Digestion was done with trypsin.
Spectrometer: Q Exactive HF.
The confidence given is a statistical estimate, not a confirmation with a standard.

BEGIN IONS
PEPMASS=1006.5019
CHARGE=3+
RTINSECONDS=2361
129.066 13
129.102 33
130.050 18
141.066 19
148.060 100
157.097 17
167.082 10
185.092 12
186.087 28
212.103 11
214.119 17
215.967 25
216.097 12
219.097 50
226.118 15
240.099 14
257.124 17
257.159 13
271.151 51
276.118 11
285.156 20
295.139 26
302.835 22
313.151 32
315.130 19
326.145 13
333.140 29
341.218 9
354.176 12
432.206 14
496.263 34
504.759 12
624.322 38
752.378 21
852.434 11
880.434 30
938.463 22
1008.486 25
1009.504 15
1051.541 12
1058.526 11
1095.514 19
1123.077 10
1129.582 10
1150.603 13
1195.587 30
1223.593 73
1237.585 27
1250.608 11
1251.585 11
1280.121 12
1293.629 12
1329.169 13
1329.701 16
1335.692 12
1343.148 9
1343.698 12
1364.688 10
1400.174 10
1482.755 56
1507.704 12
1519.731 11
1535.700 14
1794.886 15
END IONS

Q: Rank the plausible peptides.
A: RNPQQQQQSQPSQPQQAREVELVGGAE
Conf.: 99%

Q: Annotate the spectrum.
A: 148.060 [y1] | 1223.593 [b10] | 1482.755 [y14] | 271.151 [b2] | 219.097 [y2] | 624.322 [b5] | 496.263 [b4] | 129.102 [int VG-CO] | 313.151 [int SQP] | 1195.587 [a10] | 880.434 [b7] | 333.140 [y4] | 186.087 [int GGA] | 295.139 [int SQP-H2O] | 1008.486 [b8] | 752.378 [b6] | 285.156 [int VGGA] | 1095.514 [b9] | 315.130 [y4-H2O] | 130.050 [y1-H2O] | 257.124 [int QQ] | 157.097 [int VG] | 214.119 [int VGG] | 1794.886 [y17] | 226.118 [int PQ] | 432.206 [y5] | 129.066 [int GA] | 504.759 [b8++] | 185.092 [int PS] | 216.097 [int QS] | 1293.629 [b22++] | 354.176 [int PQQ] | 276.118 [y3] | 1058.526 [b18++] | 212.103 [int NP] | 1129.582 [y11] | 167.082 [int PS-H2O] | 1400.174 [b25++]

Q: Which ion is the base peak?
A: Identity of m/z 148.060: y1 - the last residue (E), charge 1+.